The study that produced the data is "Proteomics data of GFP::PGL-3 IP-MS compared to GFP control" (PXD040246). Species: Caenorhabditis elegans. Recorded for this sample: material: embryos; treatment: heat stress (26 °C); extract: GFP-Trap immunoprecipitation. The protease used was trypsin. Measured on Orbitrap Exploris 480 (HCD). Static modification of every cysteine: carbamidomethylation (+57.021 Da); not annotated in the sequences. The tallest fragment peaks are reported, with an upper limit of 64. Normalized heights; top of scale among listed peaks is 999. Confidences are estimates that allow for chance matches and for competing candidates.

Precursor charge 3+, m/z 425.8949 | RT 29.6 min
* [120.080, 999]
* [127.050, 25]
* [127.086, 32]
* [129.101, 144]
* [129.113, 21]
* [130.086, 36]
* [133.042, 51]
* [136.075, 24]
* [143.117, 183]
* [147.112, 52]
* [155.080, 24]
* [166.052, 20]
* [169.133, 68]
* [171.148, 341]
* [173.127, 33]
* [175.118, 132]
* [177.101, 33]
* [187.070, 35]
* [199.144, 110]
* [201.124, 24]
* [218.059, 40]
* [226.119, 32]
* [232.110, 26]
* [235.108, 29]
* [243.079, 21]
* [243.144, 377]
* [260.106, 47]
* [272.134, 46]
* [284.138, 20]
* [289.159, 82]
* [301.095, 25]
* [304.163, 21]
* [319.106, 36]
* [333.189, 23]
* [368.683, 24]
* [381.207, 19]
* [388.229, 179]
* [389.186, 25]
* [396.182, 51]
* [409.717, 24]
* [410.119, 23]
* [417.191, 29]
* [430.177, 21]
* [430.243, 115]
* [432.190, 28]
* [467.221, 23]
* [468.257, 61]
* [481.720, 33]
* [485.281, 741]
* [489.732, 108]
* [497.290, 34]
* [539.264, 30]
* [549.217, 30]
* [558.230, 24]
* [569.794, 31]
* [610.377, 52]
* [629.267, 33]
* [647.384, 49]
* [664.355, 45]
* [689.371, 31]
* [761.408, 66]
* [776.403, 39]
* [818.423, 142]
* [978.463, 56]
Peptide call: VVVCGPPHPWK
Probability correct: 0.99
Modified residues: only the fixed ones; Elemental formula: C60H90N16O13S; Calculated mass: 1274.6594 Da; Bonds covered: 8 of 10; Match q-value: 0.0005; Protein: B box-type domain-containing protein (nhl-2, Q19818); Location: 775-785; Taxon: Caenorhabditis elegans; Measured neutral mass: 1274.663 Da; Stretches of unproven order: P7-H8
Interpreted peaks:
171.148  a2
129.101  y1-H2O
818.423  y7
430.243  y3
199.144  b2
489.732  y8^2+
761.408  y6
978.463  y8
147.112  y1
133.042  C(cam) immonium
664.355  y5
130.086  y1-NH3
539.264  y9^2+
409.717  y7^2+
333.189  y2
381.207  y6^2+